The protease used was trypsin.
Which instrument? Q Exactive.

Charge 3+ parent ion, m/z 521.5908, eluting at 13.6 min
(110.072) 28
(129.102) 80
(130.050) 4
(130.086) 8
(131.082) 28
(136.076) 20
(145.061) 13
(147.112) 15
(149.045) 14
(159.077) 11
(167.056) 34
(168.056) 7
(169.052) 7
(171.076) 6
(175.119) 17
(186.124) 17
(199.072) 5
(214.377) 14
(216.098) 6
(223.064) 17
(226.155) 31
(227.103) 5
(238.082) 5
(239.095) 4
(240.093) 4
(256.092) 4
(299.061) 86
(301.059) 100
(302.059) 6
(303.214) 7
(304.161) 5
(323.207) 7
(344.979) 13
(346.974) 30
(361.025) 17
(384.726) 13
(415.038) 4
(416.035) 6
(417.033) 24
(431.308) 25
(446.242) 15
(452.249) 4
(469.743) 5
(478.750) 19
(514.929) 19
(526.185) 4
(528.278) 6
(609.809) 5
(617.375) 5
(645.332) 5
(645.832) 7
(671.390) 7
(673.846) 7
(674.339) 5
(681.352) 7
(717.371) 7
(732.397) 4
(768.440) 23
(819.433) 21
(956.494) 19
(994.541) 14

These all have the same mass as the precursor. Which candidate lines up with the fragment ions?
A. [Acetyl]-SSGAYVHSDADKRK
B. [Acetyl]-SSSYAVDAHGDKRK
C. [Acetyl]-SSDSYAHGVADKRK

Option: A; peptide: [Acetyl]-SSGAYVHSDADKRK.

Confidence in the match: near certain
Assignments: 147.112 (y1 +K); 303.214 (y2 +R); 431.308 (y3 +K); 617.375 (y5 +AD); 732.397 (y6 +D); 819.433 (y7 +S); 956.494 (y8 +H); 478.750 (y8 2+); 528.278 (y9 2+ +V); 609.809 (y10 2+ +Y); 645.332 (y11 2+ +A); 673.846 (y12 2+ +G); 717.371 (y13 2+ +S); 130.050 (b1 +[Acetyl]-S); 129.102 (y1-H2O); 130.086 (y1-NH3); 469.743 (y8-H2O 2+); 199.072 (b2-H2O); 256.092 (b3-H2O); 110.072 (immonium H); 136.076 (immonium Y); 645.832 (y11 2+ 13C)
Further peaks fit a co-eluting peptide: SAGKPKPEPPKPAMK (3+, m/z 521.63): 159.077 (b2); 216.098 (b3); 446.242 (y4); 671.390 (y6); 768.440 (y7); 994.541 (y9)